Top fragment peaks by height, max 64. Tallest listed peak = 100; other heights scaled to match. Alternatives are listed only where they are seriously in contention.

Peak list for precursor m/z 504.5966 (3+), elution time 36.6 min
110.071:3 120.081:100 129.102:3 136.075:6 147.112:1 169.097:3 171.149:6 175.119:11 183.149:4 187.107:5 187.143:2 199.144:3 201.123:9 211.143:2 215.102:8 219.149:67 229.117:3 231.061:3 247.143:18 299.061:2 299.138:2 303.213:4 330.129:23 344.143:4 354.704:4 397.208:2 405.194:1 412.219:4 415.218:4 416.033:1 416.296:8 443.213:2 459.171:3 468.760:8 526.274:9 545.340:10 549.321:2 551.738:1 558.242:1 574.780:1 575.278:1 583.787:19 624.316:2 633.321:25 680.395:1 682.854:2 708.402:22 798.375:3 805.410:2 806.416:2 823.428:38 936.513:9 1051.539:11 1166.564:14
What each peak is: 175.119 y(1)+, 303.213 y(2)+, 416.296 y(3)+, 545.340 y(4)+, 708.402 y(5)+, 354.704 y(5)++, 823.428 y(6)+, 412.219 y(6)++, 936.513 y(7)+, 468.760 y(7)++, 1051.539 y(8)+, 526.274 y(8)++, 1166.564 y(9)+, 583.787 y(9)++, 633.321 y(10)++, 682.854 y(11)++, 247.143 b(2)+, 574.780 y(9)-H2O++, 575.278 y(9)-NH3++, 624.316 y(10)-H2O++, 219.149 a(2)+, 171.149 internal VV-CO, 187.107 internal VD-CO, 199.144 internal VV, 201.123 internal DI-CO, 215.102 internal VD, 229.117 internal DI, 231.061 internal DD, 330.129 internal VDD, 344.143 internal DDI, 443.213 internal VDDI, 459.171 internal DDID, 120.081 imm F, 136.075 imm Y
Putative peptide: FVVDDIDYELKR
Reliability: 99%
Chemical formula: C69H106N16O22
Error: +0.8 ppm
Bond coverage: 11 of 11
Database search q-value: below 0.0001

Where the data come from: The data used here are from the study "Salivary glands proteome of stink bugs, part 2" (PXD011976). Species of origin: Nezara viridula. Experimental condition: material: salivary glands; sex and stage: mature female; extract: soluble protein extract, trypsin digest. The proteins were cleaved with trypsin. Acquisition was done on Q Exactive Plus.